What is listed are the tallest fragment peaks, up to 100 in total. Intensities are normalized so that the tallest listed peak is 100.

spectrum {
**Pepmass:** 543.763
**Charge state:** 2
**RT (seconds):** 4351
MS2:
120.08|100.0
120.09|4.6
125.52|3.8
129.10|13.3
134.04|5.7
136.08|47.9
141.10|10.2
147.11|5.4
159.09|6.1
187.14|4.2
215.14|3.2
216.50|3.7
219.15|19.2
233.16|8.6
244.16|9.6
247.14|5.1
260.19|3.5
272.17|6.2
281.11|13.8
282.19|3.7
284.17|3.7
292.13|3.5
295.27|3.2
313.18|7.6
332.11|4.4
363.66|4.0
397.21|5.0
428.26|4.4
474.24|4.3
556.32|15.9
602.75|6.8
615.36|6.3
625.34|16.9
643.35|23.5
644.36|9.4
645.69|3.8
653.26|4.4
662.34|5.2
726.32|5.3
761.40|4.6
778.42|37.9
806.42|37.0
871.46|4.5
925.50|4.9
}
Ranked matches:
#1 RGTLQSYFD | 99%
Monoisotopic mass: 1085.5142 Da; Matched intensity: 64%; Bond coverage: 5 of 8; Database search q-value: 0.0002; Species: Mus musculus; Observed mass: 1085.511 Da
Assignments: 134.04 = y1, 281.11 = y2, 428.26 = b4, 556.32 = b5, 643.35 = b6, 806.42 = b7, 625.34 = b6-H2O, 313.18 = b6-H2O++, 615.36 = a6, 778.42 = a7, 187.14 = TL-CO internal, 215.14 = TL internal, 120.08 = Imm-F, 136.08 = Imm-Y

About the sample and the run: In terms of species, the sample is from Mus musculus. Peptides were produced with trypsin as the protease. MS2 spectra: HCD, acquired on Orbitrap Exploris 480.